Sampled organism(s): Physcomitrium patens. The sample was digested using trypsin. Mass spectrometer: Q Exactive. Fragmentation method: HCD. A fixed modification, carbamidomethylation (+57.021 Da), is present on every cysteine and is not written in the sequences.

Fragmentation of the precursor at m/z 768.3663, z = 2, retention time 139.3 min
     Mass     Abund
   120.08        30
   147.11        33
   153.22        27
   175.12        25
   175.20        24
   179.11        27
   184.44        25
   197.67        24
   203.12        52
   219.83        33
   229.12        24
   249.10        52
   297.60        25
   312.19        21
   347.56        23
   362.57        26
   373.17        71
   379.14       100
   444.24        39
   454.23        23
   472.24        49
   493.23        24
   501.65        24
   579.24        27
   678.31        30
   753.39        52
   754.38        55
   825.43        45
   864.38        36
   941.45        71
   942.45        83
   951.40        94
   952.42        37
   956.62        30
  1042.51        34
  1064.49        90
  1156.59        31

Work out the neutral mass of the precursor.
1534.718 Da, i.e. (m/z − 1.00728) × 2.

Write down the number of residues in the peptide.
It contains 15 residues.

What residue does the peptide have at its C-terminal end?
It is lysine (K).

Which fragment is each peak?
y1 147.11
y5 579.24
y6 678.31
y8 864.38
y9 951.40
y10 1064.49
b4 373.17
b5 472.24
b5-18 454.23
a5 444.24

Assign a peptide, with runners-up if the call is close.
SGIDVISGEVGDMEK
Reliability: 99%

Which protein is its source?
CCT-beta (LOC112283349, A9TSP4), residues 472 to 486.